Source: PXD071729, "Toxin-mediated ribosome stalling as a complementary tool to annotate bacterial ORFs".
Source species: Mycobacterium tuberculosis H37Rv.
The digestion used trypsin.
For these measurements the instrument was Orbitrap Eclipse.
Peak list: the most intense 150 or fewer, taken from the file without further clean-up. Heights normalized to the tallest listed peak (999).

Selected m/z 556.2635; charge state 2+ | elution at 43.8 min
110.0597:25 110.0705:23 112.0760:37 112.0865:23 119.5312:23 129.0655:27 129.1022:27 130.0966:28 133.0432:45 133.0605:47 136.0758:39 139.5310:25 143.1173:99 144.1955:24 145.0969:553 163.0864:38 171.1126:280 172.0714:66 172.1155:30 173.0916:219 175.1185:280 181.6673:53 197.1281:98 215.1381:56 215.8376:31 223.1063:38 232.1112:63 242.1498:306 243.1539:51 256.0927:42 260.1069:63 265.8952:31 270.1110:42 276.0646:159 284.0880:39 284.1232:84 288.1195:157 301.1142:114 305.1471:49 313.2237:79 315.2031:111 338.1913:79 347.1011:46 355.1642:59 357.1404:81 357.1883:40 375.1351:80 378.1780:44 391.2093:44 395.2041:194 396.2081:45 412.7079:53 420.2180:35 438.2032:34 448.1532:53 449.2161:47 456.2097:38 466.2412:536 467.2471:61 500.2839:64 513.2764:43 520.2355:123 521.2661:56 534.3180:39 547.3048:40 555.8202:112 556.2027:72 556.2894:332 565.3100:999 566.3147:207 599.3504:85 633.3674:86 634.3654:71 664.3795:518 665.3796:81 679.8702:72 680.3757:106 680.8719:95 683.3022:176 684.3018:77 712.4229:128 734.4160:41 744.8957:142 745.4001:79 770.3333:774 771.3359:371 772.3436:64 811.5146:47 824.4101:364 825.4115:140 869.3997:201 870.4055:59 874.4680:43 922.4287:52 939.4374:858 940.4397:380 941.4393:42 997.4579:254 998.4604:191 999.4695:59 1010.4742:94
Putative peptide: TADC(+57.02)VVAGYR (prob. 0.99)
Error: -0.3 ppm; Share of listed intensity explained: 53%; Bonds covered: 8 of 9; Species: Mycobacterium tuberculosis; Order taken from the database: G8-Y9
Interpreted peaks:
y5	565.31
y8	939.44
a2	145.10
y4	466.24
y6	664.38
y8 13C	940.44
y7	824.41
VA internal	171.11
y1	175.12
b2	173.09
y5 13C	566.31
y3	395.20
DC(+57.02) internal	276.06
b3	288.12
y7 13C	825.41
VA-CO internal	143.12
y9	1010.47
y6 13C	665.38
DC(+57.02)V internal	375.14
C(+57.02)V internal	260.11
C(+57.02)V-CO internal	232.11
y4 13C	467.25
b4	448.15
y7(2+)	412.71
y4-NH3	449.22
ADC(+57.02) internal	347.10
y3 13C	396.21
imm. C(cam)	133.04
y3-NH3	378.18
y8 13C2	941.44
b3-H2O	270.11
imm. Y	136.08
VA internal 13C	172.12
AG internal	129.07
imm. R-NH3	112.09